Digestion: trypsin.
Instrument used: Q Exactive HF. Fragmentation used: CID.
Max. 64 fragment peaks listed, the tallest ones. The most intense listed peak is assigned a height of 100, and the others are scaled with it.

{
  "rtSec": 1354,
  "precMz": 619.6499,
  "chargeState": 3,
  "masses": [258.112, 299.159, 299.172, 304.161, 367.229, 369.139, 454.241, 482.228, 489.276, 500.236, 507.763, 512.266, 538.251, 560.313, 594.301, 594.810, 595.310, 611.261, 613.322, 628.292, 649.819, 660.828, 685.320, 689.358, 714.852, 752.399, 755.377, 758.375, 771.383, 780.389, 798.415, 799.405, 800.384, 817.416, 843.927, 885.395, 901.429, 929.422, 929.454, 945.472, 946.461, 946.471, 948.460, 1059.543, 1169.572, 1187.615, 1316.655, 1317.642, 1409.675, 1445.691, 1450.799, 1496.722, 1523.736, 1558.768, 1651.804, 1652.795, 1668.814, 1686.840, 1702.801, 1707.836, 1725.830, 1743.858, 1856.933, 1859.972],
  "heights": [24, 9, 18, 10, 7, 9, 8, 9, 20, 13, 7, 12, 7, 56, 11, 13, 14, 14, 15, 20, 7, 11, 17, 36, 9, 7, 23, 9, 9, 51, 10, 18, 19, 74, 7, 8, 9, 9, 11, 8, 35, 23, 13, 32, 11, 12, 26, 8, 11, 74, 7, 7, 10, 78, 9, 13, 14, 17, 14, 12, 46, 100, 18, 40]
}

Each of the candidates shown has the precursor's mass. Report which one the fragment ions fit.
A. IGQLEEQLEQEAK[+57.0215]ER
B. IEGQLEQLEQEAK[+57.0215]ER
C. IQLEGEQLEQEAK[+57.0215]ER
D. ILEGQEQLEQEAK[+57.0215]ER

A, namely IGQLEEQLEQEAK[+57.0215]ER.

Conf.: strong
What each peak is: 299.172 [b3] | 304.161 [y2] | 489.276 [y3] | 500.236 [int QLEE] | 560.313 [y4] | 594.301 [y9^2+] | 649.819 [y10-H2O^2+] | 689.358 [y5] | 771.383 [y12-NH3^2+] | 780.389 [b7-H2O] | 798.415 [b7] | 799.405 [y6-H2O] | 800.384 [y6-NH3] | 817.416 [y6] | 843.927 [y13^2+] | 929.422 [y7-NH3] | 946.461 [y7] | 1059.543 [y8] | 1169.572 [y9-H2O] | 1187.615 [y9] | 1316.655 [y10] | 1445.691 [y11] | 1558.768 [y12] | 1668.814 [y13-H2O] | 1686.840 [y13] | 1725.830 [y14-H2O] | 1743.858 [y14] | 1856.933 [prec]